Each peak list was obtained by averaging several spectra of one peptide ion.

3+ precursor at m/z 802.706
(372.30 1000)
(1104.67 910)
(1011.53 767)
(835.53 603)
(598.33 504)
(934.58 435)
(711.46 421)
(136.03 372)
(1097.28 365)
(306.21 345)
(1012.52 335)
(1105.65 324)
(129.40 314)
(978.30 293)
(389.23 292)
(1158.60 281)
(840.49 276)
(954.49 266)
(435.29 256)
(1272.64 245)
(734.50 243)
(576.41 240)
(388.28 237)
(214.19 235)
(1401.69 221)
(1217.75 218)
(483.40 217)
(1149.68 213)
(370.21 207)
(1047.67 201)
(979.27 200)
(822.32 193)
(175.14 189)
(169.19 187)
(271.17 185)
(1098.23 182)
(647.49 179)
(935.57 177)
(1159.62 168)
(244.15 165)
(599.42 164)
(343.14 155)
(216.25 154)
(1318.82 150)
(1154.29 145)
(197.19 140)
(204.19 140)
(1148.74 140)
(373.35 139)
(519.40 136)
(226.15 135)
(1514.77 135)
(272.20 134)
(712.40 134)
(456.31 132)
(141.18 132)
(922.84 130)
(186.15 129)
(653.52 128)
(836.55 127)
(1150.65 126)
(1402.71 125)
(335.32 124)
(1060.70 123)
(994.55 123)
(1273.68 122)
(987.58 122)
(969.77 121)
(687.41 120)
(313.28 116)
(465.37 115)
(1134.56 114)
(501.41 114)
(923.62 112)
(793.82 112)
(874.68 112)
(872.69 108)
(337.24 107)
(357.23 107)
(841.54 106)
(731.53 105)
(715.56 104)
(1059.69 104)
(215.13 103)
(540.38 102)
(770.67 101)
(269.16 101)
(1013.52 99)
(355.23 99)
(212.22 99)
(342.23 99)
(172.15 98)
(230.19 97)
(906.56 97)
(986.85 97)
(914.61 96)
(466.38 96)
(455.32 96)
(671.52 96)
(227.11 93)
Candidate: VNGYQSDKLENFGNELYEMR
Probability correct: 99%
Other candidates: nothing close
PTMs: none
Interpreted peaks: Y immonium = 136.03 | y1 = 175.14 | a2 = 186.15 | b2-NH3 = 197.19 | b2 = 214.19 | b3 = 271.17 | y2 = 306.21 | y3 = 435.29 | y4 = 598.33 | y4 iso1 = 599.42 | y5 = 711.46 | y5 iso1 = 712.40 | y6 = 840.49 | y6 iso1 = 841.54 | y7 = 954.49 | b17++ or y16++ = 986.85 | y8 = 1011.53 | y8 iso1 = 1012.52 | y18++ = 1097.28 | b10 = 1134.56 | y19++ = 1154.29 | y9 = 1158.60 | y9 iso1 = 1159.62 | y10 = 1272.64 | y10 iso1 = 1273.68 | y11 = 1401.69 | y11 iso1 = 1402.71 | y12 = 1514.77

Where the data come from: Species sampled: Zea mays. Fragmentation | HCD. Fragment m/z values are accurate only to about 0.5.